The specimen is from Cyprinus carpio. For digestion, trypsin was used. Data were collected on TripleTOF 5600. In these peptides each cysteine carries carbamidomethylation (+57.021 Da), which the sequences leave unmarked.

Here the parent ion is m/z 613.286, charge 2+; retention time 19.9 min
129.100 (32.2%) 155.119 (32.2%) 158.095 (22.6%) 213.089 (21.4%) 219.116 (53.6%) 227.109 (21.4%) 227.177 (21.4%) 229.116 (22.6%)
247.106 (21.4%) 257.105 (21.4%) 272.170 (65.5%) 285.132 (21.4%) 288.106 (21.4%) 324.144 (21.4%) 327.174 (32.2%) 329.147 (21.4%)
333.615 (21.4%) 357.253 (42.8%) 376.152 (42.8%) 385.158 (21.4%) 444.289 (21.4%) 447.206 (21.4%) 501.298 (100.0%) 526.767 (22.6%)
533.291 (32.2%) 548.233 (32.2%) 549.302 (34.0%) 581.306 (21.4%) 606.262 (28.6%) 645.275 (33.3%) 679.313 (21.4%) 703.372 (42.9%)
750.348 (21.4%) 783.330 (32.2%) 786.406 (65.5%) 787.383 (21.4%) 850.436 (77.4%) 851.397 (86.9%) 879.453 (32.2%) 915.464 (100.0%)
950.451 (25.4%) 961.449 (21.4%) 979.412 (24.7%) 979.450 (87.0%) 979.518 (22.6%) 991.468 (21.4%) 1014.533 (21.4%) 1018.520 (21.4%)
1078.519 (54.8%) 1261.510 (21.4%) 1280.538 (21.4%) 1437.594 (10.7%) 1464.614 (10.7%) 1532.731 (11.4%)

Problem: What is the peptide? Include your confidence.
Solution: M[+15.9949]VEM[+15.9949]AMGSPIK
Estimated confidence: probable

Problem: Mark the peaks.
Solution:
357.253: y3
444.289: y4
501.298: y5
703.372: y7
979.450: y9
1078.519: y10
247.106: b2
376.152: b3
129.100: y1-H2O
786.406: y8-CH4SO
961.449: y9-H2O
219.116: a2

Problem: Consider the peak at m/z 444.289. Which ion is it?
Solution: The ion y4 accounts for m/z 444.289: the last 4 residues (SPIK), charge 1+.

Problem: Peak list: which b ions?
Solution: b2 and b3.